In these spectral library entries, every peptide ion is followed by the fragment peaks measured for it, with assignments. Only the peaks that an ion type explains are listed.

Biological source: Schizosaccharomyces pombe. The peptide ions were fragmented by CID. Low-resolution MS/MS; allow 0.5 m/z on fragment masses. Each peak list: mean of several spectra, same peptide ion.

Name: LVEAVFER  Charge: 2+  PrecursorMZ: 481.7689
185.20	127	a2
213.10	178	b2
304.20	50	y2
342.20	38	b3
375.90	23	y6++
413.30	62	b4
414.20	11	b4 iso1
451.20	323	y3
452.30	51	y3 iso1
512.10	89	b5
513.00	11	b5 iso1
550.30	164	y4
551.40	28	y4 iso1
621.30	233	y5
622.30	43	y5 iso1
659.40	25	b6
732.30	29	y6-H2O
750.30	999	y6
751.40	205	y6 iso1
788.20	24	b7
849.50	24	y7
Confidence in the match: secure

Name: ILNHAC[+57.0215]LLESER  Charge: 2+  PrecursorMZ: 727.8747
304.20	114	y2
391.30	263	y3
489.30	34	y8++
520.30	430	y4
532.30	29	b5-NH3
633.10	248	y5
691.50	107	b6-H2O
709.40	999	b6
710.30	222	b6 iso1
746.30	702	y6
747.30	48	y6 iso1
822.50	394	b7
935.40	512	b8
1064.60	467	b9
1151.50	217	b10
1262.50	100	b11-H2O
Confidence in the match: secure

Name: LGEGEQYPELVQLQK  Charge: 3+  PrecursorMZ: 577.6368
364.80	68	y6++
388.30	98	y3
477.90	999	y8++
486.30	55	b5
499.30	63	y4-NH3
502.30	137	b9++
516.30	314	y4
517.40	62	y4 iso1
558.70	423	b10++
559.50	535	y9++
598.40	97	y5-NH3
608.30	257	b11++
614.30	293	b6
615.40	428	y5
616.50	88	y5 iso1
672.30	137	b12++
707.30	47	y12-H2O++
711.50	55	y6-NH3
728.70	508	b13++
759.30	166	b7-H2O
760.40	83	b7-H2O iso1
777.30	688	b7
778.30	152	b7 iso1
792.90	266	b14++
857.60	74	y7
954.50	158	y8
1003.40	331	b9
1004.40	103	b9 iso1
1116.40	185	b10
1343.50	50	b12
Confidence in the match: secure

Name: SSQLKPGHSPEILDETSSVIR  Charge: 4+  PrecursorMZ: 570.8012
288.20	309	y2
387.30	388	y3
474.40	600	y4
631.50	687	b12++ or y11++
662.50	248	y6
688.00	713	b13++
810.20	999	b15++
Confidence in the match: secure